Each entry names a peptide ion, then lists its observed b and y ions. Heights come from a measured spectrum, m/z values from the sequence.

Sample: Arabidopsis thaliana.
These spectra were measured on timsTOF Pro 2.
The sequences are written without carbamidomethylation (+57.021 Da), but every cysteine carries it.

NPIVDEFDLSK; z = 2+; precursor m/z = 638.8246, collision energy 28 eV
325.19   100.00% = b3 / 347.23   42.50% = y3 / 609.32   9.66% = y5 / 853.39   15.45% = y7 / 952.46   34.79% = y8 /
1065.55   45.41% = y9

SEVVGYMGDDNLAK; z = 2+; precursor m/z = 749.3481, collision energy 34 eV
217.08   100.00% = b2 / 316.15   85.01% = b3 / 560.30   45.00% = y5 / 635.30   66.89% = b6 / 675.33   55.62% = y6 /
732.35   64.36% = y7 / 766.34   50.00% = b7 / 863.39   28.76% = y8 / 1026.46   39.38% = y9 / 1083.48   29.37% = y10 /
1182.55   48.75% = y11

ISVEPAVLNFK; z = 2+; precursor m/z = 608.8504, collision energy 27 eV
429.23   58.89% = b4 / 521.31   57.28% = y4 / 597.32   7.26% = b6 / 788.47   100.00% = y7 / 917.51   18.54% = y8 /
1016.58   50.00% = y9 / 1103.61   50.00% = y10

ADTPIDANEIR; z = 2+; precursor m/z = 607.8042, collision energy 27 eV
288.12   39.87% = b3 / 385.17   40.55% = b4 / 498.26   50.34% = b5 / 602.33   71.34% = y5 / 613.28   53.12% = b6 /
684.32   32.86% = b7 / 717.35   76.90% = y6 / 830.44   57.32% = y7 / 927.49   100.00% = y8 / 1028.54   55.96% = y9 /
1040.49   27.27% = b10

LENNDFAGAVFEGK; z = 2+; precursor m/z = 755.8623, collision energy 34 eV
243.13   37.16% = b2 / 471.22   30.08% = b4 / 480.25   100.00% = y4 / 579.31   9.29% = y5 / 586.25   54.00% = b5 /
650.35   31.42% = y6 / 707.37   53.08% = y7 / 778.41   46.46% = y8 / 925.48   29.20% = y9 / 932.41   26.54% = b9 /
1040.50   66.80% = y10 / 1154.55   38.50% = y11 / 1268.59   30.54% = y12 / 1307.59   32.30% = b12 / 1397.63   32.30% = y13

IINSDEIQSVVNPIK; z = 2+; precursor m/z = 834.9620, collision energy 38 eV
341.22   100.00% = b3 / 357.25   77.49% = y3 / 471.29   75.68% = y4 / 669.43   58.54% = y6 / 672.32   66.65% = b6 /
756.46   27.03% = y7 / 785.40   47.75% = b7 / 884.52   47.75% = y8 / 913.46   31.54% = b8 / 997.60   39.65% = y9 /
1241.67   42.33% = y11 / 1328.71   27.93% = y12 / 1442.75   50.44% = y13

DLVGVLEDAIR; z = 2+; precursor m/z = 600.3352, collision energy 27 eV
484.28   47.51% = b5 / 603.31   28.76% = y5 / 716.39   55.62% = y6 / 815.46   30.00% = y7 / 872.48   65.62% = y8 /
971.55   100.00% = y9

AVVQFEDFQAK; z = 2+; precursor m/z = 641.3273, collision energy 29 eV
493.28   30.25% = y4 / 545.31   100.00% = b5 / 608.30   75.93% = y5 / 737.35   56.15% = y6 / 884.41   54.30% = y7 /
1012.47   38.89% = y8 / 1111.54   36.43% = y9

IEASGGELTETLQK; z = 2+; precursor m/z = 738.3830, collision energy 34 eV
243.13   100.00% = b2 / 314.17   52.39% = b3 / 489.30   66.89% = y4 / 618.35   57.23% = y5 / 719.39   77.25% = y6 /
832.48   33.11% = y7 / 987.46   23.45% = b10 / 1018.54   55.86% = y9 / 1075.56   27.59% = y10 / 1162.59   13.10% = y11 /
1233.63   66.21% = y12 / 1329.65   33.79% = b13

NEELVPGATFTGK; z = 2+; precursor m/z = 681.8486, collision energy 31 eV
244.09   54.79% = b2 / 373.14   96.83% = b3 / 486.22   38.84% = b4 / 553.30   52.88% = y5 / 585.29   71.97% = b5 /
681.36   52.88% = y7 / 682.34   60.50% = b6 / 778.41   100.00% = y8 / 877.48   68.16% = y9 / 990.56   62.40% = y10 /
1058.52   53.52% = b10 / 1119.60   57.96% = y11

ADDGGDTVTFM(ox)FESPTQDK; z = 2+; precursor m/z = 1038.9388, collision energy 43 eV
262.14   28.88% = y2 / 302.10   17.00% = b3 / 359.12   16.82% = b4 / 390.20   19.74% = y3 / 416.14   20.84% = b5 /
491.25   22.30% = y4 / 531.17   28.71% = b6 / 588.30   100.00% = y5 / 632.22   61.08% = b7 / 675.33   78.42% = y6 /
731.28   95.41% = b8 / 804.37   56.84% = y7 / 832.33   65.09% = b9 / 951.44   64.89% = y8 / 979.40   22.67% = b10 /
1098.48   31.25% = y9 / 1126.44   37.30% = b11 / 1245.55   37.48% = y10 / 1273.50   16.46% = b12 / 1346.59   62.16% = y11 /
1402.55   18.65% = b13 / 1445.66   26.51% = y12 / 1489.58   18.10% = b14 / 1546.71   6.95% = y13 / 1586.63   9.33% = b15 /
1661.74   13.89% = y14

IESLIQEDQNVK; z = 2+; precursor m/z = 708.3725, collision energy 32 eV
243.13   83.59% = b2 / 330.17   69.38% = b3 / 443.25   22.39% = b4 / 488.28   100.00% = y4 / 556.33   69.38% = b5 /
603.31   24.62% = y5 / 684.39   41.04% = b6 / 732.35   43.29% = y6 / 813.44   68.65% = b7 / 860.41   38.06% = y7 /
973.49   70.90% = y8 / 1086.58   48.51% = y9 / 1173.61   38.79% = y10 / 1269.63   34.33% = b11 / 1302.65   35.82% = y11

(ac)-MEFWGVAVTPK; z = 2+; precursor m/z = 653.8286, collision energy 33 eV
244.17   99.32% = y2 / 345.21   60.55% = y3 / 450.17   100.00% = b3 / 515.32   76.17% = y5 / 636.25   62.60% = b4 /
671.41   74.85% = y7 / 693.27   57.81% = b5 / 857.49   55.76% = y8 / 1004.56   6.81% = y9